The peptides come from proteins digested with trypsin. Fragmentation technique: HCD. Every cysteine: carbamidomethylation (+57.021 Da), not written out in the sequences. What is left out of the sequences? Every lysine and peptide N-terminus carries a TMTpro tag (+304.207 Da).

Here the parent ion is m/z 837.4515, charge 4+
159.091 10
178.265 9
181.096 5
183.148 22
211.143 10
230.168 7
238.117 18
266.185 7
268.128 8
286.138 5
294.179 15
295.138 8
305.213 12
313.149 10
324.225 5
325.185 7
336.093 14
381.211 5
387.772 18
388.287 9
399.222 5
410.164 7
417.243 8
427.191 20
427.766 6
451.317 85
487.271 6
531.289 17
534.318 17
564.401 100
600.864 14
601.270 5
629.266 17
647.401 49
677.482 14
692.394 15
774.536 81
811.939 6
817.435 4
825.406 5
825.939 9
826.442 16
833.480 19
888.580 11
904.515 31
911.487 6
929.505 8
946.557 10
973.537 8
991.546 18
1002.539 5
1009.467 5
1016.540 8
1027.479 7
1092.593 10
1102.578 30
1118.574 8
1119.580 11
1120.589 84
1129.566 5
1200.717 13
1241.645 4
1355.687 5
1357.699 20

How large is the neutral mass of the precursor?
3345.777 Da, calculated as (m/z − 1.00728) × 4.

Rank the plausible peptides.
1) TQLWASEPGT[Phospho]PPVPTSLPSQNPILK, probability 0.98

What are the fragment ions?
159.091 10 imm W
178.265 9 ?
181.096 5 ?
183.148 22 internal-LP-CO
211.143 10 internal-LP
230.168 7 ?
238.117 18 ?
266.185 7 ?
268.128 8 internal-PTS-H2O
286.138 5 internal-PTS
294.179 15 internal-PPV
295.138 8 internal-PSQ-H2O
305.213 12 whole tag
313.149 10 internal-PSQ
324.225 5 internal-PIL
325.185 7 internal-NPI
336.093 14 internal-PGT[Phospho]
381.211 5 ?
387.772 18 y4^2+
388.287 9 ?
399.222 5 internal-PTSL
410.164 7 ?
417.243 8 ?
427.191 20 internal-PSQN
427.766 6 ?
451.317 85 y1
487.271 6 ?
531.289 17 ?
534.318 17 b2
564.401 100 y2
600.864 14 y8^2+
601.270 5 ?
629.266 17 internal-PGT[Phospho]PPV
647.401 49 b3
677.482 14 y3
692.394 15 ?
774.536 81 y4
811.939 6 ?
817.435 4 ?
825.406 5 ?
825.939 9 ?
826.442 16 ?
833.480 19 b4
888.580 11 y5
904.515 31 b5
911.487 6 ?
929.505 8 ?
946.557 10 y15^2+
973.537 8 b6-H2O
991.546 18 b6
1002.539 5 ?
1009.467 5 ?
1016.540 8 ?
1027.479 7 ?
1092.593 10 a7
1102.578 30 b7-H2O
1118.574 8 ?
1119.580 11 ?
1120.589 84 b7
1129.566 5 ?
1200.717 13 y8
1241.645 4 ?
1355.687 5 ?
1357.699 20 b10-H3PO4